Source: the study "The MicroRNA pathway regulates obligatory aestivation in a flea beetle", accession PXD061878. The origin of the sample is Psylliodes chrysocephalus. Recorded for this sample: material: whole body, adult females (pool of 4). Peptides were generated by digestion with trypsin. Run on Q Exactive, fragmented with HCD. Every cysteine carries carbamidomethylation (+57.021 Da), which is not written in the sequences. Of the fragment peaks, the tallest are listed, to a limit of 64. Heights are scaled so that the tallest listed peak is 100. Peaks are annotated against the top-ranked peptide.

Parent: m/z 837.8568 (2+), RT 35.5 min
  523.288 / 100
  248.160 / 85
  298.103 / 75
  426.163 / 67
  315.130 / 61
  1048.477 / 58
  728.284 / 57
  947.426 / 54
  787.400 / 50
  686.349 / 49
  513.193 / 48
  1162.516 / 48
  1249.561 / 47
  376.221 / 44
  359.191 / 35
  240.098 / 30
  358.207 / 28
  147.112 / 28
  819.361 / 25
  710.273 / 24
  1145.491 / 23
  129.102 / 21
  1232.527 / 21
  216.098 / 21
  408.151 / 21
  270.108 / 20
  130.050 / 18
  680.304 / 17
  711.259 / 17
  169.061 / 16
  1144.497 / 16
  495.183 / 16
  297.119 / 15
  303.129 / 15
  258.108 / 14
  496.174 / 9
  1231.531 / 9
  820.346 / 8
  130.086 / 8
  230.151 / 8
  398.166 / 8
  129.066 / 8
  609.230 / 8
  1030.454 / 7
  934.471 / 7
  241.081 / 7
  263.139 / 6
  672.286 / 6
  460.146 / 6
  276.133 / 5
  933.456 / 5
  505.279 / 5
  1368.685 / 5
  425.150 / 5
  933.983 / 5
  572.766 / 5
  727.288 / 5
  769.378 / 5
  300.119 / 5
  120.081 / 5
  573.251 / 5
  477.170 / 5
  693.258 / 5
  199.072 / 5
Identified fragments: {"147.112": "y1", "248.160": "y2", "376.221": "y3", "523.288": "y4", "686.349": "y5", "787.400": "y6", "947.426": "y7", "1048.477": "y8", "1162.516": "y9", "1249.561": "y10", "169.061": "b2", "298.103": "b3", "426.163": "b4", "513.193": "b5", "728.284": "b7", "129.102": "y1-18", "130.086": "y1-17", "230.151": "y2-18", "358.207": "y3-18", "359.191": "y3-17", "505.279": "y4-18", "769.378": "y6-18", "1030.454": "y8-18", "1144.497": "y9-18", "1145.491": "y9-17", "573.251": "y9-17^2+", "1231.531": "y10-18", "1232.527": "y10-17", "680.304": "y11-18^2+", "408.151": "b4-18", "495.183": "b5-18", "609.230": "b6-18", "710.273": "b7-18", "711.259": "b7-17", "270.108": "a3", "398.166": "a4", "216.098": "int QS", "240.098": "int EQ-18", "258.108": "int EQ", "276.133": "int FQ", "297.119": "int GEQ-18", "303.129": "int SNT", "315.130": "int GEQ", "425.150": "int CTY", "120.081": "imm F"}
Rank 1: (pyro)-QGEQSNTCTYFQTK
Confidence: confident
Other possibilities: none
PTMs: cyclisation to pyroglutamate on the N-terminus; Precursor mass error: -0.1 ppm; Neutral mass: 1673.699 Da; Order not fixed by the main ion series: Q1-G2